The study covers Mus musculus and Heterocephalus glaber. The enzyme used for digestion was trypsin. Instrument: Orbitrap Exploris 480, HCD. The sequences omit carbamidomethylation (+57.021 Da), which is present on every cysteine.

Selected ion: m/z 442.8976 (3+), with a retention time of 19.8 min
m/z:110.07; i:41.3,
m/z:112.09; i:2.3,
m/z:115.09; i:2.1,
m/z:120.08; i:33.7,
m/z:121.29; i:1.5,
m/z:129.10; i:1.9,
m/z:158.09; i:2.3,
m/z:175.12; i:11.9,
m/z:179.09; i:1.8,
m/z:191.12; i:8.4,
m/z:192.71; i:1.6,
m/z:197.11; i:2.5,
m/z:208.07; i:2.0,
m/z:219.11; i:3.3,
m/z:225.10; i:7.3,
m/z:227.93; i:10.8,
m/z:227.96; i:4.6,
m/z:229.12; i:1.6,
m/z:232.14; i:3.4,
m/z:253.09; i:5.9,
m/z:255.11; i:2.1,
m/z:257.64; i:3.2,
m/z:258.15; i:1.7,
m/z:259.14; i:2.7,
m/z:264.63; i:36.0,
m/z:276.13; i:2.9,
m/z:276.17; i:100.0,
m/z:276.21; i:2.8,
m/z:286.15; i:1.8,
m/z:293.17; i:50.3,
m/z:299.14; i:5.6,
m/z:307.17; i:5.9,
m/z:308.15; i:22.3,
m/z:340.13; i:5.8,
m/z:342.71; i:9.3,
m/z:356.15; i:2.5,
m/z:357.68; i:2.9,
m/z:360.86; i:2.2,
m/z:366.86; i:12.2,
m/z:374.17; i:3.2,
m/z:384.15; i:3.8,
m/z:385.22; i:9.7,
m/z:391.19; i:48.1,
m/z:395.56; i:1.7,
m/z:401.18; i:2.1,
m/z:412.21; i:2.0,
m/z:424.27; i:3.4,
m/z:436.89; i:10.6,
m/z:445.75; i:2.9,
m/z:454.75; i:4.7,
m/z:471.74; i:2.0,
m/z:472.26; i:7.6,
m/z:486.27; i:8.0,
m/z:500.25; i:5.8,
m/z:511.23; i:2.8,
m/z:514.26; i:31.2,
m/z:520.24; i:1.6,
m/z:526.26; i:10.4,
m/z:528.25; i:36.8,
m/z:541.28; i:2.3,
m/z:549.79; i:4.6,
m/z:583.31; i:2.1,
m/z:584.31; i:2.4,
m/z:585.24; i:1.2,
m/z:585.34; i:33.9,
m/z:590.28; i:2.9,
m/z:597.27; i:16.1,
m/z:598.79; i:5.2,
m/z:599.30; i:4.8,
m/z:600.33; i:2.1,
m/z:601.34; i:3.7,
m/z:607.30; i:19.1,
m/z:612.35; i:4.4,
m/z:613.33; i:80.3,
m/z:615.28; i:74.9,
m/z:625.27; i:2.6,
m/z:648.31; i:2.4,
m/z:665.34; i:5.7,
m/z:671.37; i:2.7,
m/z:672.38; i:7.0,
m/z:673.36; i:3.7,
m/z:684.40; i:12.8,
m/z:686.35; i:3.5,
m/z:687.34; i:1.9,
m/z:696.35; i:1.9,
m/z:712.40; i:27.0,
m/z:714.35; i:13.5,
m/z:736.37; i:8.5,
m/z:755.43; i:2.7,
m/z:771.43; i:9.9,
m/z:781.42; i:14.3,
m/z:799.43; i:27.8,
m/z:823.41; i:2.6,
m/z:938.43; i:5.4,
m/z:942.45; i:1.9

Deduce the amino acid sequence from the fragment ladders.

The neutral mass calculated from the precursor m/z 442.8976 and charge 3+ is 1325.671 Da.

y ladder, read from the C-terminal end, beginning with water plus a proton (19.018):
y1 175.12: +156.10 = R
y2 276.17: +101.05 = T
y3 391.19: +115.02 = D
y4 528.25: +137.06 = H
y5 615.28: +87.03 = S
y6 714.35: +99.07 = V
Taking the last y ion from MH+ leaves 612.33 = a gap, left open

b series, reading in from the N-terminus, initial value a proton (1.007):
b2 229.12: +228.11 = a gap, perhaps D + L/I, or E + V, or M + P
b3 385.22: +156.10 = R
b4 514.26: +129.04 = E
b5 613.33: +99.07 = V
b6 712.40: +99.07 = V
b7 799.43: +87.03 = S

These singly charged ions give only part of the sequence: [gap 228.11]REVVSHDTR.

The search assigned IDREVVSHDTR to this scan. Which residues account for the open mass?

228.11 Da is ID, whose residues add up to 228.111.
Peptide mass: 1325.669 Da (calculated).

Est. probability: 99%
Matched peaks:
mz,ion
110.07,Imm-H
112.09,Imm-R-NH3
158.09,y1-NH3
175.12,y1
197.11,int(SH-CO)
225.10,int(SH)
229.12,b2
253.09,int(HD)
257.64,b4 2+
259.14,y2-NH3
264.63,y4 2+
276.17,y2
286.15,int(RE)
299.14,y5-H2O 2+
307.17,b5 2+
308.15,y5 2+
340.13,int(SHD)
357.68,y6 2+
366.86,y9 3+
374.17,y3-NH3
385.22,b3
391.19,y3
401.18,int(DRE)
436.89,parent-H2O 3+
471.74,y8 2+
486.27,a4
500.25,int(DREV)
514.26,b4
526.26,b9 2+
528.25,y4
541.28,y9-NH3 2+
549.79,y9 2+
585.34,a5
597.27,y5-H2O
598.79,y10-NH3 2+
607.30,y10 2+
613.33,b5
615.28,y5
684.40,a6
696.35,y6-H2O
712.40,b6
714.35,y6
771.43,a7
781.42,b7-H2O
799.43,b7